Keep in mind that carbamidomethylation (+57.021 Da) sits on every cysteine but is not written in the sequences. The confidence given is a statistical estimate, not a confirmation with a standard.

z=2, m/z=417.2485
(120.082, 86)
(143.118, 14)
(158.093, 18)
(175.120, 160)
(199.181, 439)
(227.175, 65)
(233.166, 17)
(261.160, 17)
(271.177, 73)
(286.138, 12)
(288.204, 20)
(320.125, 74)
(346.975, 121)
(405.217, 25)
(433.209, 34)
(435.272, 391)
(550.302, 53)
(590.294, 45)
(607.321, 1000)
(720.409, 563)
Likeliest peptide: ILGDFLR, 0.99
Elemental formula: C39H64N10O10
Monoisotopic mass: 832.4807 Da
Error: +2.1 ppm
Bond coverage: 6 of 6
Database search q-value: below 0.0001
Protein: Probable phosphoketolase (BAB2_0836, Q2YK44)
Position in protein: 397-403
Taxon: Brucella abortus
Precursor neutral mass: 832.482 Da
Order taken from the database: none
Fragment matches: y5 (607.321); y6 (720.409); a2 (199.181); y3 (435.272); y1 (175.120); Imm-F (120.082); internal GDF (320.125); y2-NH3 (271.177); b2 (227.175); y4 (550.302); y5-NH3 (590.294); internal LGDF (433.209); y2 (288.204); y1-NH3 (158.093); internal FL-CO (233.166); internal FL (261.160); internal LGD (286.138)

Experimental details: The sample analysed here came from Brucella abortus. Conditions of this sample: strain: 104-M; material: cells. Enzyme: trypsin. Source instrument: Q Exactive.